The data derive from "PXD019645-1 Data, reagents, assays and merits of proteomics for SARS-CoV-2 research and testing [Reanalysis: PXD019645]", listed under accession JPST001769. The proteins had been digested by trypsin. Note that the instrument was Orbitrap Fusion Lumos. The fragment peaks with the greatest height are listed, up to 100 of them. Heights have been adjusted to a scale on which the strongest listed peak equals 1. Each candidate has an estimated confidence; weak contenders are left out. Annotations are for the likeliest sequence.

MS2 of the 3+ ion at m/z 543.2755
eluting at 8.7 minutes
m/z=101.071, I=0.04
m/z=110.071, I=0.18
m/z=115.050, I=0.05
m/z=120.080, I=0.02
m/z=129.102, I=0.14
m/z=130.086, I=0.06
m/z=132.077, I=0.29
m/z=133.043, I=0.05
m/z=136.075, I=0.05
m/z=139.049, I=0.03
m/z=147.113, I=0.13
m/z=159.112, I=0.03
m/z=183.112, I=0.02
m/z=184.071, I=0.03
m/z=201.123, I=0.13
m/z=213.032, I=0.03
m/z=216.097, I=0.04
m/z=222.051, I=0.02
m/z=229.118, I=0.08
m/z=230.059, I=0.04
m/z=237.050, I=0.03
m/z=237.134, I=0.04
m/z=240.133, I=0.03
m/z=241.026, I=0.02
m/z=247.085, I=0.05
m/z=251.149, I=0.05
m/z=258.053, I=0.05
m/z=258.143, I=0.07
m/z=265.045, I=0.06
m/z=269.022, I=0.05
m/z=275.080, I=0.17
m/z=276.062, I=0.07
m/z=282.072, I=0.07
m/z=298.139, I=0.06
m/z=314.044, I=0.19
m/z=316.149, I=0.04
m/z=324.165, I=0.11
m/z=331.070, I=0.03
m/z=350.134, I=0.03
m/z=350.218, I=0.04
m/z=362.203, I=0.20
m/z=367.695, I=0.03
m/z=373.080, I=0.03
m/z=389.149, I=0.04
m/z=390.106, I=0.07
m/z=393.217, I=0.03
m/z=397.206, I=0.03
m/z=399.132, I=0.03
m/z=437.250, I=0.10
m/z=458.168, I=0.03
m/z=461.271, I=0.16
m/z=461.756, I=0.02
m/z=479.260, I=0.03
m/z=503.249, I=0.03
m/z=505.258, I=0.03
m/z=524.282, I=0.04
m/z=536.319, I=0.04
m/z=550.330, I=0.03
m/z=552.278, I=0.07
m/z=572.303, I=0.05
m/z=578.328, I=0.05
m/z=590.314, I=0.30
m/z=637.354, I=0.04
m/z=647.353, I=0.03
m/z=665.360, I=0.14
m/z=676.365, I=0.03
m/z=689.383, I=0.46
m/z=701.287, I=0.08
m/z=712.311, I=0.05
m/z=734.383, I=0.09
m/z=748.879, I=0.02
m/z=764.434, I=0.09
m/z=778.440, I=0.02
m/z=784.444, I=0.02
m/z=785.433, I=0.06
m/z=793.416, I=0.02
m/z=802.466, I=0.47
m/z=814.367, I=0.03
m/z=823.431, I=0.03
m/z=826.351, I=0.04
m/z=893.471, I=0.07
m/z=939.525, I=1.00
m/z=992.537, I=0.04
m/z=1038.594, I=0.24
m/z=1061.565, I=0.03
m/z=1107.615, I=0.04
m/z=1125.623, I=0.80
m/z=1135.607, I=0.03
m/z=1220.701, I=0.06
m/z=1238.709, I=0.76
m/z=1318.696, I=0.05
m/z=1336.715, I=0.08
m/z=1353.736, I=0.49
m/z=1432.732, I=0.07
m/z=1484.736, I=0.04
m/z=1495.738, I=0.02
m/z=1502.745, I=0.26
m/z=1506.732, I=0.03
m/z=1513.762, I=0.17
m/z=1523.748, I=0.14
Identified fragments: {"147.113": "y1", "362.203": "y3", "461.271": "y4", "590.314": "y5", "689.383": "y6", "802.466": "y7", "939.525": "y8", "1038.594": "y9", "1125.623": "y10", "1238.709": "y11", "1353.736": "y12", "1513.762": "y13", "505.258": "y13+++", "275.080": "b2", "390.106": "b3", "826.351": "b7", "129.102": "y1-H2O", "130.086": "y1-NH3", "258.143": "y2-NH3", "572.303": "y5-H2O", "785.433": "y7-NH3", "461.756": "y8-NH3++", "1107.615": "y10-H2O", "1220.701": "y11-H2O", "1336.715": "y12-NH3", "748.879": "y13-NH3++", "258.053": "b2-NH3", "373.080": "b3-NH3", "247.085": "a2", "183.112": "IS-H2O internal", "201.123": "IS internal", "216.097": "SQ internal", "229.118": "DI internal", "237.134": "VH internal", "251.149": "HL internal", "276.062": "C(+57.02)D internal", "298.139": "DIS-H2O internal", "316.149": "DIS internal", "324.165": "SVH internal", "350.218": "VHL internal", "389.149": "C(+57.02)DI internal", "437.250": "ISVH internal", "479.260": "HLVE internal", "101.071": "imm. Q", "110.071": "imm. H", "133.043": "imm. C(cam)"}
Peptide candidates:
#1 NC(+57.02)DISVHLVEVSQK (0.99)
Calculated monoisotopic mass: 1626.8036 Da | Mass error: +0.7 ppm | Residues the ladder does not order: S12-Q13